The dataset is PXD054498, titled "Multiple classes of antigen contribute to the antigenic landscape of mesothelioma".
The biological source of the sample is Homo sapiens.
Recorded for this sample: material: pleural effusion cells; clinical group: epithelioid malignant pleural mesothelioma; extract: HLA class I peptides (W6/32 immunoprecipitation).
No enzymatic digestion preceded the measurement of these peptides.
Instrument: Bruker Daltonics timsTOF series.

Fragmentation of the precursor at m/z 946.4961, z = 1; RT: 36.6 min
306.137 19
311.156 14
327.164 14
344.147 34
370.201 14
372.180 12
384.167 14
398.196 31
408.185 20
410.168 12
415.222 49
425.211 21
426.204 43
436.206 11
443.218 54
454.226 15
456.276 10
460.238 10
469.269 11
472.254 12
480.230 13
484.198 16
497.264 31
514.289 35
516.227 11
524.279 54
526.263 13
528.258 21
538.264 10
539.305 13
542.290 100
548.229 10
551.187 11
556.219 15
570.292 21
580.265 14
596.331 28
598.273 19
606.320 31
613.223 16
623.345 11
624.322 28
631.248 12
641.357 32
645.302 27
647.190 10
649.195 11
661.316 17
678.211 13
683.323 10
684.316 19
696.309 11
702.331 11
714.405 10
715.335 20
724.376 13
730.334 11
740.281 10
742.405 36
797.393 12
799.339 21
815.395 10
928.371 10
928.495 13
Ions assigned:
* 306.137 = y2
* 344.147 = b4
* 370.201 = internal-NGVV
* 372.180 = internal-TNGV
* 415.222 = a5
* 425.211 = b5-H2O
* 426.204 = b5-NH3
* 443.218 = b5
* 514.289 = a6
* 524.279 = b6-H2O
* 542.290 = b6
* 623.345 = b7-H2O
* 624.322 = b7-NH3
* 641.357 = b7
* 714.405 = a8
* 724.376 = b8-H2O
* 742.405 = b8
* 928.495 = precursor-H2O
Sequence: ATNGVVVTW
Conf.: firm, 99%
Molecular formula: C43H67N11O13
Calculated monoisotopic mass: 945.4920 Da
Mass error: -3.3 ppm
Intensity explained: 45%
Cleavages seen: 5 of 8
Species: Homo sapiens
Observed mass: 945.489 Da
Residues whose order the peaks leave open: A1-G4